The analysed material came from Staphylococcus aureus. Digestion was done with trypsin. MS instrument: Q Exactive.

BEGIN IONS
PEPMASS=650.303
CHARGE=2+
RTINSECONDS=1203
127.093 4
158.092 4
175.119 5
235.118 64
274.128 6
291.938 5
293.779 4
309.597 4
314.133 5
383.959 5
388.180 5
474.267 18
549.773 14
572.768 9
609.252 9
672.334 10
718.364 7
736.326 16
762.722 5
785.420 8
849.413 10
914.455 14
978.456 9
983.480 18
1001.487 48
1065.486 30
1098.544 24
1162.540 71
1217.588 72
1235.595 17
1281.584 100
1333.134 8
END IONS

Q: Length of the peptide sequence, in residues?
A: Its length is 11 residues.

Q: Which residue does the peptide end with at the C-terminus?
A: It is arginine (R).

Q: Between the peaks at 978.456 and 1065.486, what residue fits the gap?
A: The spacing comes out at 87.030. That corresponds to serine (S), residue mass 87.032.

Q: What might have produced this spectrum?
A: HPSEIM[Oxidation]DEVAR (prob. 0.99)

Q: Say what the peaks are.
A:
* 158.092 = y1-NH3
* 175.119 = y1
* 235.118 = b2
* 314.133 = int. PSE
* 474.267 = y4
* 572.768 = y10-H2O(2+)
* 672.334 = y6-CH4SO
* 736.326 = y6
* 849.413 = y7
* 914.455 = y8-CH4SO
* 978.456 = y8
* 1001.487 = y9-CH4SO
* 1065.486 = y9
* 1098.544 = y10-CH4SO
* 1162.540 = y10

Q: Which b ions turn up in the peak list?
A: b2.

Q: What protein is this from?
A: Putative formate dehydrogenase SAV2309 (SAV2309, Q931G2), residues 747 to 757.